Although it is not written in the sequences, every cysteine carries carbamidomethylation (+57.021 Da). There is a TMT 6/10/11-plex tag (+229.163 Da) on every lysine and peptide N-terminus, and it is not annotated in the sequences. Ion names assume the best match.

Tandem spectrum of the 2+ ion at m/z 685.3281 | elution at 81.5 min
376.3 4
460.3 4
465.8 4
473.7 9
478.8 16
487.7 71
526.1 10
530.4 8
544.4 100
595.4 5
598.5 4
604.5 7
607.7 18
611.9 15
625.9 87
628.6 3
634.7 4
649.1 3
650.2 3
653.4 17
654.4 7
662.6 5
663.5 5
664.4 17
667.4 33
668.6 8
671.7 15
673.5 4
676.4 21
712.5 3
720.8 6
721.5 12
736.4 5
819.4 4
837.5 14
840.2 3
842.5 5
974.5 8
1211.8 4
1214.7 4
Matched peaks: 460.3 b(2) +DD, 736.4 b(4) +EF, 837.5 b(5) +T, 974.5 b(6) +H, 487.7 b(6)(2+), 544.4 b(7)(2+) +L, 625.9 b(8)(2+) +Y, 819.4 b(5)-H2O, 676.4 precursor-H2O(2+)
Leading candidate: DDEFTHLYT [0.98]
Monoisotopic mass: 1368.6401 Da
Mass error: +1.2 ppm
Matched intensity: 55%
Bonds covered: 6 of 8
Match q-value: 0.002
Source protein: Calreticulin (CALR, P27797)
Location: 165-173
Organism: Homo sapiens
Order taken from the database: D1-D2, E3-F4

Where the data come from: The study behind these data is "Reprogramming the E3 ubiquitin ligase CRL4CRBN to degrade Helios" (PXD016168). Sample: Homo sapiens. Sample conditions: run type: fraction series; strain: Jurkat; material: cells; health: T-cell acute lymphoblastic leukemia cell line; time: 4 hours; tmt channels: vehicle (DMSO) x3, ALV1 1 µM, ALV2 1 µM; fraction: 14. Cleavage enzyme: trypsin. Which instrument and fragmentation? Orbitrap Fusion Lumos and CID. The fragment scans are low resolution (about ±0.5 m/z).